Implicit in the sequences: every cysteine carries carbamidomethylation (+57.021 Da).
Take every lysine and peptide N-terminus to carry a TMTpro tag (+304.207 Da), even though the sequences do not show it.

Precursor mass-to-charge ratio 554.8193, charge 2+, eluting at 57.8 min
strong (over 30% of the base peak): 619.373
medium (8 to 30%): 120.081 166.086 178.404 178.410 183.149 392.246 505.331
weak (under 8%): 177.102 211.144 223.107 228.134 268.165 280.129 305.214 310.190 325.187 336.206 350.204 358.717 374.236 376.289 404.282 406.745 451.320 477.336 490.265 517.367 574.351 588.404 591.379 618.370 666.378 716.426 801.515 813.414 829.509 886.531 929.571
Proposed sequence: SINPLGGF
Chance of being right: 0.99
Modified residues: only the fixed ones; Formula: C45[13C]7H82N10[15N]2O14; Theoretical neutral mass: 1107.6249 Da; Share of listed intensity explained: 77%; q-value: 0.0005; Measured neutral mass: 1107.624 Da
Explained peaks: 120.081 = imm F | 166.086 = y1 | 183.149 = PL-CO internal | 211.144 = PL internal | 223.107 = y2 | 228.134 = IN internal | 268.165 = PLG internal | 280.129 = y3 | 305.214 = tag ion | 325.187 = INP internal | 392.246 = b1 | 477.336 = a2 | 490.265 = y5 | 505.331 = b2 | 591.379 = a3 | 619.373 = b3 | 716.426 = b4 | 801.515 = a5 | 829.509 = b5 | 886.531 = b6

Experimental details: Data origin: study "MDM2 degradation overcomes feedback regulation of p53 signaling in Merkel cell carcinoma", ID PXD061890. In terms of species, the sample is from Homo sapiens. The peptides come from proteins digested with trypsin. Instrument: Orbitrap Fusion Lumos (fragmentation by HCD).